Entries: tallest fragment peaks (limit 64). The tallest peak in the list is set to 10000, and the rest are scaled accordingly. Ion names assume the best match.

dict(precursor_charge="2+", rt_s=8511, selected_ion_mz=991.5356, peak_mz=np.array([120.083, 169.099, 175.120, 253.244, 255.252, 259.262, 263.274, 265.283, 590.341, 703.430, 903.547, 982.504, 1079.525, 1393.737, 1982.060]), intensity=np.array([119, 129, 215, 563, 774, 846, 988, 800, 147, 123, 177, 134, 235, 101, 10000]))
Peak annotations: precursor = 1982.060, y9 = 1079.525, y1 = 175.120, b6 = 903.547, b3 = 590.341, b4 = 703.430, immonium F = 120.083
Putative peptide: [TMTpro]-DAVITVPAFFNQAER (very likely)
Modified residues: a TMTpro tag on the N-terminus
Molecular formula: C84[13C]7H141N21[15N]2O26
Monoisotopic mass: 1981.0594 Da
Matched intensity: 72%
Order not shown by the fragments: D1-V3, T5-V6, P7-E14

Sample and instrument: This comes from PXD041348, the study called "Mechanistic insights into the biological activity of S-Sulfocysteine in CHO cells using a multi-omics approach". Species of origin: Cricetulus griseus. Sample conditions: run type: fraction series; strain: CHO-K1 GS; material: cells; extract: tryptic peptides, high pH reversed-phase fraction; fraction: fraction 3. Proteins were cut into peptides with trypsin. These spectra were measured on timsTOF Pro.